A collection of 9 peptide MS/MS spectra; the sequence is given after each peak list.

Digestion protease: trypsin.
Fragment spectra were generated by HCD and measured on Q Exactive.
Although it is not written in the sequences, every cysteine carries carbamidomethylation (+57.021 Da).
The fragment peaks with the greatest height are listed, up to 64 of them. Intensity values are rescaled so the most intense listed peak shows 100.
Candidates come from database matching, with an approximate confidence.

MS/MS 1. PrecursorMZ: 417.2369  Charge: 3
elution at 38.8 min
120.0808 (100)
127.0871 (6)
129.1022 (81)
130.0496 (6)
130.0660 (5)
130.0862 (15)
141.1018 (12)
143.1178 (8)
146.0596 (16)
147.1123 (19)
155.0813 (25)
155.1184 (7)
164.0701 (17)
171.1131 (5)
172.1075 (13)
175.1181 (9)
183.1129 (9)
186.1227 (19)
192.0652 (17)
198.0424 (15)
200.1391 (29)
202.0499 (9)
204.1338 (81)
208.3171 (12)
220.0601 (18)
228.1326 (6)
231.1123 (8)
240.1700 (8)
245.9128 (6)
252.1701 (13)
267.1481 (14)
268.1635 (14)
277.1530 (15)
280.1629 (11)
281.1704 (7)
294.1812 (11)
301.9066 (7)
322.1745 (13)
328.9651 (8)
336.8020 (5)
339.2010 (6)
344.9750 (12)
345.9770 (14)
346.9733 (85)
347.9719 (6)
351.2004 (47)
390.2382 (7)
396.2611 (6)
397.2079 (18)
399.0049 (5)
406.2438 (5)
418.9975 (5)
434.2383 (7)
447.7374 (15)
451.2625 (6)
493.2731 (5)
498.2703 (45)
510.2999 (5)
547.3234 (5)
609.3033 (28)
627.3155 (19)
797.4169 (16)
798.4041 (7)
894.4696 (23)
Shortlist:
  NLKPGLEFFGK, probability 0.99
Fragment annotation:
120.0808 immonium F
127.0871 internal PG-CO
129.1022 y1-H2O+
130.0862 y1-NH3+
143.1178 internal GL-CO
147.1123 y1+
155.0813 internal PG
171.1131 internal GL
186.1227 y2-H2O+
200.1391 a2+
204.1338 y2+
228.1326 b2+
268.1635 internal PGL
339.2010 b3-NH3+
351.2004 y3+
396.2611 internal LKPG
397.2079 internal PGLE
447.7374 y8++
493.2731 b5-NH3+
498.2703 y4+
510.2999 b5+
609.3033 y5-H2O+
627.3155 y5+
797.4169 y7+
894.4696 y8+

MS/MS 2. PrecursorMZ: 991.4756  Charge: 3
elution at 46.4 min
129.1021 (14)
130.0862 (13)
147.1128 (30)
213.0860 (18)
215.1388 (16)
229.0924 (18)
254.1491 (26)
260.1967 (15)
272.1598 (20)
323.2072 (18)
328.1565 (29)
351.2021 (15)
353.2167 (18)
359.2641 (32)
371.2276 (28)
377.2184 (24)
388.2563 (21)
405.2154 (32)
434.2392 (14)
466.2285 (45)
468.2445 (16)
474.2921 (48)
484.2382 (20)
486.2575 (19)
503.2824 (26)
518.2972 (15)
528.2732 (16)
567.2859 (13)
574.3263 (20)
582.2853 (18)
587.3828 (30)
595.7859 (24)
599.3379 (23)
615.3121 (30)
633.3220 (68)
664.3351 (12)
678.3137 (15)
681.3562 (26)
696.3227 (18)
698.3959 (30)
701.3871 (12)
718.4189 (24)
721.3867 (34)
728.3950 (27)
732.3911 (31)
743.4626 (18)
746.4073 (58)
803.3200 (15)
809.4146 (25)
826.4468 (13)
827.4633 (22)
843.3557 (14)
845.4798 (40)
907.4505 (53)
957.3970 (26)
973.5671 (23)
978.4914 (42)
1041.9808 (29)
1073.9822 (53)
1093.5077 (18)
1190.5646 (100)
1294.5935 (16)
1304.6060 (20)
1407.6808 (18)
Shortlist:
  GITVNNVQPGPVDTEM[+15.9949]NPDAGEFADQLK, probability 0.99
Fragment annotation:
129.1021 y1-H2O+
130.0862 y1-NH3+
147.1128 y1+
213.0860 internal PD
215.1388 internal IT
229.0924 internal NN
254.1491 b3-H2O+
260.1967 y2+
272.1598 b3+
351.2021 internal PGPV
353.2167 b4-H2O+
371.2276 b4+
388.2563 y3+
466.2285 internal PGPVD
468.2445 b5-NH3+
486.2575 y4-NH3+
503.2824 y4+
574.3263 y5+
582.2853 b6-NH3+
595.7859 y11++
681.3562 b7-NH3+
721.3867 y6+
809.4146 b8-NH3+
826.4468 b8+
907.4505 y8+
978.4914 y9+
1041.9808 y20-CH4SO++
1073.9822 y20++
1093.5077 y10+
1190.5646 y11+
1304.6060 y12+

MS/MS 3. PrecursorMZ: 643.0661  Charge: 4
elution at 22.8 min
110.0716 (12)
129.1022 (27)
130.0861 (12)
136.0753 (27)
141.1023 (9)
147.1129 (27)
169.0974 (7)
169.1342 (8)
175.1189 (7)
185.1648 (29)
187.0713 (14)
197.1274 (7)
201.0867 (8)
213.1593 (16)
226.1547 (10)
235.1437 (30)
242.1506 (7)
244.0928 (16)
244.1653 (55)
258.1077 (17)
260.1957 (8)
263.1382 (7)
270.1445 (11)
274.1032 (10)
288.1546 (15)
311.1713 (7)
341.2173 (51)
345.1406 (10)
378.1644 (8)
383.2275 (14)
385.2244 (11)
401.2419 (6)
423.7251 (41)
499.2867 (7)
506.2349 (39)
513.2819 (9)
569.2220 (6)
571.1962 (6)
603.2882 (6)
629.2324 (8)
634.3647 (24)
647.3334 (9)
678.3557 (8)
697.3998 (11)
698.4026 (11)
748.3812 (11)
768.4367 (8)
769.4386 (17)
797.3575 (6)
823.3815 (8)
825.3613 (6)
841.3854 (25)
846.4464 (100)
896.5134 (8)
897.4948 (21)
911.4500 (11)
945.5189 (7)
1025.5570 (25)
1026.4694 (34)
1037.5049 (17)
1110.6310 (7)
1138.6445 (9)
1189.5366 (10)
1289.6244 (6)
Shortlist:
  VLM[+15.9949]ADHGTPVNESGEAVPAAEHPPK, probability 0.90
Fragment annotation:
110.0716 immonium H
129.1022 y1-H2O+
130.0861 y1-NH3+
141.1023 internal PA-CO
147.1129 y1+
169.0974 internal PA
169.1342 internal PV-CO
185.1648 a2+
187.0713 internal AD
197.1274 internal PV
201.0867 internal EA
213.1593 b2+
226.1547 y2-H2O+
244.0928 internal NE
244.1653 y2+
258.1077 internal GEA
274.1032 internal ESG
311.1713 internal PVN
341.2173 y3+
345.1406 internal SGEA
423.7251 y8++
506.2349 internal PAAEH
603.2882 internal PAAEHP
678.3557 y6+
823.3815 b8-H2O+
841.3854 b8+
846.4464 y8+
945.5189 y9+
1037.5049 b10+

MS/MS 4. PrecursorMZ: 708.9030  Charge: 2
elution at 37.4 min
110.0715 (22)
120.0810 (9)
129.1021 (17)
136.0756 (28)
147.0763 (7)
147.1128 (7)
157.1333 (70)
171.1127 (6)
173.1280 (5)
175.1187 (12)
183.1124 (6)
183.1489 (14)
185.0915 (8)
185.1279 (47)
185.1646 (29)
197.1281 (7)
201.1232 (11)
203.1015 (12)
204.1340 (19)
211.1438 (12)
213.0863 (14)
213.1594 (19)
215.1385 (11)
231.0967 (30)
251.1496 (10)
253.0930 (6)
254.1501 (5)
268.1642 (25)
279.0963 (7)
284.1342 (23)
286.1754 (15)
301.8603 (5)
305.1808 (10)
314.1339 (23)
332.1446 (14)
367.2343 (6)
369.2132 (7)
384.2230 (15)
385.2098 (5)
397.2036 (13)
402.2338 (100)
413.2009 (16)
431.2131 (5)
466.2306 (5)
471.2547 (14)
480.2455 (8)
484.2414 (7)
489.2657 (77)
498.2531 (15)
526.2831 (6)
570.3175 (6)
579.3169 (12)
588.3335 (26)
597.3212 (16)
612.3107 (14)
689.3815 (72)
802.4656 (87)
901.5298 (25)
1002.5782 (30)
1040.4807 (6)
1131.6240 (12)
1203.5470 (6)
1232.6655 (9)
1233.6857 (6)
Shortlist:
  ALTETVITVSPTGK, probability 0.99
Fragment annotation:
129.1021 y1-H2O+
147.1128 y1+
157.1333 a2+
173.1280 internal TV-CO
183.1124 internal TV-H2O
185.0915 internal SP
185.1279 b2+
185.1646 internal VI-CO
197.1281 internal LT-H2O
201.1232 internal TV
203.1015 internal TE-CO
204.1340 y2+
213.0863 internal TE-H2O
213.1594 internal VI
215.1385 internal LT
231.0967 internal TE
268.1642 b3-H2O+
286.1754 b3+
305.1808 y3+
314.1339 internal TET-H2O
332.1446 internal TET
384.2230 y4-H2O+
385.2098 y4-NH3+
397.2036 b4-H2O+
402.2338 y4+
431.2131 internal TETV
471.2547 y5-H2O+
489.2657 y5+
498.2531 b5-H2O+
570.3175 y6-H2O+
588.3335 y6+
597.3212 b6-H2O+
689.3815 y7+
802.4656 y8+
901.5298 y9+
1002.5782 y10+
1131.6240 y11+
1232.6655 y12+

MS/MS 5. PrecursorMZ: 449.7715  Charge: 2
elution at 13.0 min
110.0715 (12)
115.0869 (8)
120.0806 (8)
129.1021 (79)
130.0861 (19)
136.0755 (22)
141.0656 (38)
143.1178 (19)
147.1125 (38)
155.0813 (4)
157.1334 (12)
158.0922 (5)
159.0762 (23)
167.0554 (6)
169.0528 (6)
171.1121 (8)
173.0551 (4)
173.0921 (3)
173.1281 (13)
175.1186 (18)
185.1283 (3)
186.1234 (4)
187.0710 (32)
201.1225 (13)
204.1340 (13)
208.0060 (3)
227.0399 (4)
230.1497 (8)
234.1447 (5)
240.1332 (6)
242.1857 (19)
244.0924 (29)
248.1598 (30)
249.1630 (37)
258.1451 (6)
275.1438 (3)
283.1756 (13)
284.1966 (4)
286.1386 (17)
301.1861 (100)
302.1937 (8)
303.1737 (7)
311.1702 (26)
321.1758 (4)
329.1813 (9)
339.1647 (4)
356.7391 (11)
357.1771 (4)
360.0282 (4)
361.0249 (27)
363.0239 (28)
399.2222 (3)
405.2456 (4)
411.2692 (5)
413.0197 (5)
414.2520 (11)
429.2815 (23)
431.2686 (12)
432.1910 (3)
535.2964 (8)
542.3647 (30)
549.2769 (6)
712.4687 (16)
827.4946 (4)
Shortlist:
  ADGLLKPGK, probability 0.99
Fragment annotation:
129.1021 y1-H2O+
130.0861 y1-NH3+
147.1125 y1+
159.0762 a2+
186.1234 y2-H2O+
187.0710 b2+
204.1340 y2+
244.0924 b3+
283.1756 y3-H2O+
284.1966 internal GLL
286.1386 internal DGL
301.1861 y3+
329.1813 a4+
339.1647 b4-H2O+
356.7391 y7++
357.1771 b4+
399.2222 internal DGLL
405.2456 y8-H2O++
411.2692 y4-H2O+
414.2520 y8++
429.2815 y4+
542.3647 y5+
712.4687 y7+
827.4946 y8+

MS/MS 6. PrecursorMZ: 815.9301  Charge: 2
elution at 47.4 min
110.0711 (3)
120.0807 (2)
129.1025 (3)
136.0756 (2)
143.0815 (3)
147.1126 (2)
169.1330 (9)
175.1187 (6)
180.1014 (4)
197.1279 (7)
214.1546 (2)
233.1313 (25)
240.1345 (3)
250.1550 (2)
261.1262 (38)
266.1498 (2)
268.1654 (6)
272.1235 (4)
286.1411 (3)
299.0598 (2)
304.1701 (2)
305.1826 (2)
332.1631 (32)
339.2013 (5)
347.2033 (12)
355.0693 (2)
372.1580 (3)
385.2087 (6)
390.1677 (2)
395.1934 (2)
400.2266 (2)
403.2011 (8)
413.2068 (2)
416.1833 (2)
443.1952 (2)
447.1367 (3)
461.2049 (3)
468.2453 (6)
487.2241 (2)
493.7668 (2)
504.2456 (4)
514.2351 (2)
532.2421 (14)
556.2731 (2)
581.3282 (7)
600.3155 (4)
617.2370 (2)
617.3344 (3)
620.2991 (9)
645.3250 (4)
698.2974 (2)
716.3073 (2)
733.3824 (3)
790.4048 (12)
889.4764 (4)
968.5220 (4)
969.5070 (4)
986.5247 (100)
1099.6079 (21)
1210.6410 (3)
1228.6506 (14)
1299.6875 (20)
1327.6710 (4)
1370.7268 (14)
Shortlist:
  M[+15.9949]LAAELPVGLGTDATR, probability 0.99
Fragment annotation:
143.0815 internal AA
175.1187 y1+
197.1279 b2-CH4SO+
233.1313 a2+
261.1262 b2+
268.1654 b3-CH4SO+
272.1235 internal AAE
304.1701 a3+
332.1631 b3+
339.2013 b4-CH4SO+
347.2033 y3+
385.2087 internal LAAE
403.2011 b4+
468.2453 b5-CH4SO+
493.7668 y10++
504.2456 a5+
514.2351 b5-H2O+
532.2421 b5+
581.3282 b6-CH4SO+
617.3344 a6+
620.2991 y6+
645.3250 b6+
733.3824 y7+
790.4048 y8+
889.4764 y9+
968.5220 y10-H2O+
969.5070 y10-NH3+
986.5247 y10+
1099.6079 y11+
1210.6410 y12-H2O+
1228.6506 y12+
1299.6875 y13+
1370.7268 y14+

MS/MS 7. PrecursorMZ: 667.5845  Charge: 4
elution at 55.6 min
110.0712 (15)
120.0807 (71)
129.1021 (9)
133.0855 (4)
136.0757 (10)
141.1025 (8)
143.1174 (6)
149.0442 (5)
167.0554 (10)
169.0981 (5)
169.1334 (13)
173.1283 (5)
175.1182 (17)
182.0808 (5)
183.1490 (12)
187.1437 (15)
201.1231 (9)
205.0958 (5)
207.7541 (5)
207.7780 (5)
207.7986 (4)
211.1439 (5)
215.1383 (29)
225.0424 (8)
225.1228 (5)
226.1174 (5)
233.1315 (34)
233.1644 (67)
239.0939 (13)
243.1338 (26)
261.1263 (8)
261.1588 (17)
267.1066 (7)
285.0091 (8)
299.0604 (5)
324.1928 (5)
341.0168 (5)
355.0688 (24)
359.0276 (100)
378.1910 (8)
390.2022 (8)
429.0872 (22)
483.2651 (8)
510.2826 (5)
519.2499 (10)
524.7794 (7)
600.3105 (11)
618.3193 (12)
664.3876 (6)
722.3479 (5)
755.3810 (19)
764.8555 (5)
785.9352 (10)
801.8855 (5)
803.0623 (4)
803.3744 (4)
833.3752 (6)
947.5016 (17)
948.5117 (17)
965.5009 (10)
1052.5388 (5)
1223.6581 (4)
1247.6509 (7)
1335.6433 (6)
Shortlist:
  FIELVESLAHETADM[+15.9949]PLHVQTDR, probability 0.90
Fragment annotation:
110.0712 immonium H
120.0807 immonium F
175.1182 y1+
233.1644 a2+
261.1588 b2+
378.1910 y6++
390.2022 b3+
483.2651 y8++
519.2499 y4+
600.3105 y5-H2O+
618.3193 y5+
722.3479 y19+++
755.3810 y6+
764.8555 y13++
803.0623 y21+++
833.3752 y14++
947.5016 y8-H2O+
948.5117 y8-H2O+ iso1
965.5009 y8+

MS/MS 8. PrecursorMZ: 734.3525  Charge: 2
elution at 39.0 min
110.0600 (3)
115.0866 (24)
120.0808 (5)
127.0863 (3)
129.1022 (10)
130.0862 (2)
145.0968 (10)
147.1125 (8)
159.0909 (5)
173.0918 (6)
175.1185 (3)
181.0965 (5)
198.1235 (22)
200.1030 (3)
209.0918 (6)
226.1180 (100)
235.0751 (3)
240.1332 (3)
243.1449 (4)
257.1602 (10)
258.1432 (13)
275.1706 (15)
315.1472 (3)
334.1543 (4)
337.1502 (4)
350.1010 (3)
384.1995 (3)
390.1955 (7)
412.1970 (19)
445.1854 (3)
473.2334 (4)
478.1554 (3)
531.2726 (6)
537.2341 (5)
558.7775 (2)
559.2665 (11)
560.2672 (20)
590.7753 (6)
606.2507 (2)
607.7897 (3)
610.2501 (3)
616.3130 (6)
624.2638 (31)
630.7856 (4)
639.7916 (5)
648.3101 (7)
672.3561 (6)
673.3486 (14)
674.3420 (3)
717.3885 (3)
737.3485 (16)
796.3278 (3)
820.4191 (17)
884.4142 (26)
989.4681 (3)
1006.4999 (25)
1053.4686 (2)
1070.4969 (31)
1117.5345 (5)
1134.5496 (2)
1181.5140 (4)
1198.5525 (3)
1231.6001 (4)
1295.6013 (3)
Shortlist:
  ATPQWFISM[+15.9949]DQK, probability 0.99
Fragment annotation:
120.0808 immonium F
129.1022 y1-H2O+
130.0862 y1-NH3+
145.0968 a2+
147.1125 y1+
159.0909 immonium W
173.0918 b2+
257.1602 y2-H2O+
258.1432 y2-NH3+
275.1706 y2+
350.1010 internal SM[+15.9949]D
390.1955 y3+
412.1970 internal PQW
473.2334 y4-CH4SO+
478.1554 internal SM[+15.9949]DQ
537.2341 y4+
559.2665 internal PQWF
560.2672 y5-CH4SO+
590.7753 y9-H2O++
606.2507 y5-H2O+
624.2638 y5+
639.7916 y10-NH3++
648.3101 y10++
673.3486 y6-CH4SO+
737.3485 y6+
820.4191 y7-CH4SO+
884.4142 y7+
1006.4999 y8-CH4SO+
1053.4686 y8-NH3+
1070.4969 y8+
1134.5496 y9-CH4SO+
1198.5525 y9+
1231.6001 y10-CH4SO+
1295.6013 y10+

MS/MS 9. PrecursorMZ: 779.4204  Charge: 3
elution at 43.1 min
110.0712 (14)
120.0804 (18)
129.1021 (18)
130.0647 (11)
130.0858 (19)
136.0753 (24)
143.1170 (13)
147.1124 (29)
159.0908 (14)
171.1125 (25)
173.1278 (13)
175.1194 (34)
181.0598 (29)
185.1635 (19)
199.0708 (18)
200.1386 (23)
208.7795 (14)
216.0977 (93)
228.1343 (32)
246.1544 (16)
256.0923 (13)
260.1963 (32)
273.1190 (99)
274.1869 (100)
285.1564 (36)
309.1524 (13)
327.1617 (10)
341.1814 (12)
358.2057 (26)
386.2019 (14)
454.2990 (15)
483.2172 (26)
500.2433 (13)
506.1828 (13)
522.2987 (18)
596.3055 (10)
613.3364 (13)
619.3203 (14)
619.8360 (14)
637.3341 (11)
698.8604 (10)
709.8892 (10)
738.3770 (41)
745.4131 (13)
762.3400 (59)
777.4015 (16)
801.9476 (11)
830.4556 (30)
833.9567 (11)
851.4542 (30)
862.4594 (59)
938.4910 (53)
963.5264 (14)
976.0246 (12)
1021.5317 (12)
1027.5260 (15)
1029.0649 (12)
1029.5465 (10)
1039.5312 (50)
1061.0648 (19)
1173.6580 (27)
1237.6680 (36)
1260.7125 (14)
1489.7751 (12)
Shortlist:
  SQGLNIGLASASPLHM[+15.9949]QQQVLK, probability 0.99
Fragment annotation:
110.0712 immonium H
129.1021 y1-H2O+
130.0858 y1-NH3+
147.1124 y1+
199.0708 b2-NH3+
216.0977 b2+
256.0923 b3-NH3+
260.1963 y2+
273.1190 b3+
285.1564 internal GLN
358.2057 a4+
386.2019 b4+
483.2172 b5-NH3+
500.2433 b5+
596.3055 b6-NH3+
613.3364 b6+
745.4131 y14-CH4SO++
777.4015 y14++
801.9476 y15-CH4SO++
830.4556 y16-CH4SO++
833.9567 y15++
862.4594 y16++
976.0246 y18++
1027.5260 y8+
1061.0648 y20++
1237.6680 y10+